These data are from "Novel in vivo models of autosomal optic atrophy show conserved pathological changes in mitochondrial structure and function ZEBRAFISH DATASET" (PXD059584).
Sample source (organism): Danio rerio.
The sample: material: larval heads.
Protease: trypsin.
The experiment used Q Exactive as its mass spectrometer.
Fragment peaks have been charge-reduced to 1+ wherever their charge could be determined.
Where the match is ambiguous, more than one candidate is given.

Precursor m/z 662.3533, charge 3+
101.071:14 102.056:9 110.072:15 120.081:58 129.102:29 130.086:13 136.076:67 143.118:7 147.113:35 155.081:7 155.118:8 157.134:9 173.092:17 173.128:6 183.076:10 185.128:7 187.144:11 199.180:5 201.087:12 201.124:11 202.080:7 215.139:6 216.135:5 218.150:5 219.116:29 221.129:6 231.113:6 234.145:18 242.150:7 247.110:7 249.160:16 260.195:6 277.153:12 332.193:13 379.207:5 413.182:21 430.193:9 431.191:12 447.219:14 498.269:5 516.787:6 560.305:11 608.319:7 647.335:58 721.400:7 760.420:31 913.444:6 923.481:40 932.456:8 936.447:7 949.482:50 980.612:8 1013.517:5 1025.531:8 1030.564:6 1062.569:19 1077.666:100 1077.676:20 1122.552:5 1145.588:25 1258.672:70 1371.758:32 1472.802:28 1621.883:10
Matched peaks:
147.113  y1 +K
218.150  y2 +A
332.193  y3 +N
447.219  y4 +D
560.305  y5 +I
647.335  y6 +S
760.420  y7 +L
923.481  y8 +Y
242.150  b2 +IQ
379.207  b3 +H
608.319  b6 +ATG
721.400  b7 +L
949.482  b10 +NGG
1062.569  b11 +I
129.102  y1-18
130.086  y1-17
201.124  y2-17
430.193  y4-17
932.456  b10-17
101.071  imm. Q
110.072  imm. H
136.076  imm. Y
Possible identities:
1) IQHATGLNGGIYLSIDNAK (prob. 0.99)
Molecular formula: C87H141N25O28 | Theoretical neutral mass: 1984.0378 Da | Precursor mass error: +0.1 ppm | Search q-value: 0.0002